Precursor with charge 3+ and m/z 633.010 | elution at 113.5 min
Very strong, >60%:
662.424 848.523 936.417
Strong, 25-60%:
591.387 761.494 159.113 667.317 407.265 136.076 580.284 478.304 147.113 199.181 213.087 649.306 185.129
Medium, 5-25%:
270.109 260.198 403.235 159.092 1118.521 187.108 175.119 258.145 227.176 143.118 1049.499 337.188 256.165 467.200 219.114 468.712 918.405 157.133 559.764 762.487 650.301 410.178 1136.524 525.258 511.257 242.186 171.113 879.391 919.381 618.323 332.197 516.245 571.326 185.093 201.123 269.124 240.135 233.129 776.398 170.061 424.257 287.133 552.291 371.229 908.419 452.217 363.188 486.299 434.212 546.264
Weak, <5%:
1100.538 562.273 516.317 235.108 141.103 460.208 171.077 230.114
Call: NTGHGISPDGLSVALAFLK (near certain)
Calculated mass: 1896.0105 Da | Intensity explained: 79% | Bond coverage: 14 of 18 | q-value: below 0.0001 | Protein match: Phospholipase/Carboxylesterase (Pden_3946, A1B918) | Residues the ladder does not order: N1-H4, P8-D9
Peak assignments:
y1: 147.11
y2: 260.20
y3: 407.27
y4: 478.30
y5: 591.39
y6: 662.42
y7: 761.49
y8: 848.52
b4: 410.18
b5: 467.20
b6: 580.28
b7: 667.32
b9: 879.39
b10: 936.42
b10^2: 468.71
b11: 1049.50
b11^2: 525.26
b12: 1136.52
y2-18: 242.19
b6-18: 562.27
b7-18: 649.31
b10-18: 918.41
b10-17: 919.38
b11-18^2: 516.25
b12-18: 1118.52
b12-18^2: 559.76
a6: 552.29
a10: 908.42
internal GI-28: 143.12
internal AL-28: 157.13
internal SV-28: 159.11
internal GI: 171.11
internal SP: 185.09
internal AL: 185.13
internal SV: 187.11
internal IS: 201.12
internal PD: 213.09
internal AF: 219.11
internal GIS-18: 240.14
internal ALA: 256.17
internal GIS: 258.15
internal PDG: 270.11
internal LAF: 332.20
internal LSVA: 371.23
internal ALAF: 403.24

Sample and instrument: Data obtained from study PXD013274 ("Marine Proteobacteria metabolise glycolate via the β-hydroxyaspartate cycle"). The sample is from Paracoccus denitrificans PD1222. Recorded for this sample: strain: PD1222; material: cells; time: mid-exponential phase; extract: SDS lysate, tryptic peptides (SP3). Digest: trypsin. The instrument in this experiment was Q Exactive.